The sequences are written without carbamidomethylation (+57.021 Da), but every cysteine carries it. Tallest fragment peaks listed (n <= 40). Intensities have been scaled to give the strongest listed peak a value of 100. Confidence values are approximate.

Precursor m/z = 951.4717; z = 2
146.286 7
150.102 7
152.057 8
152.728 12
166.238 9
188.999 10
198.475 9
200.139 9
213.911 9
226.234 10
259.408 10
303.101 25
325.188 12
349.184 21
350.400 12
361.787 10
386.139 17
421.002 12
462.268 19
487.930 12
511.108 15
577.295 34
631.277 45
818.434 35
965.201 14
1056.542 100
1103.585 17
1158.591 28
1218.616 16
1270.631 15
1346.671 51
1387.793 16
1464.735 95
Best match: AEANGIQDVWQLDLSSR
Probability: 90%
Modifications: none
Backbone bonds with an ion: 7 of 16
Taxon: Mus musculus
Order not shown by the fragments: A1-I6, V9-W10, Q11-L12, S15-R17
Matched peaks: 349.18 y3 | 462.27 y4 | 577.30 y5 | 818.43 y7 | 1103.59 y9 | 1218.62 y10 | 1346.67 y11

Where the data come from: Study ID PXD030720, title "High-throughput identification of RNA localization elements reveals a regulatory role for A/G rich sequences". The sample comes from Mus musculus. Digestion was done with trypsin. The instrument used was Q Exactive HF. The software merged each recognised isotope cluster into one peak at charge 1.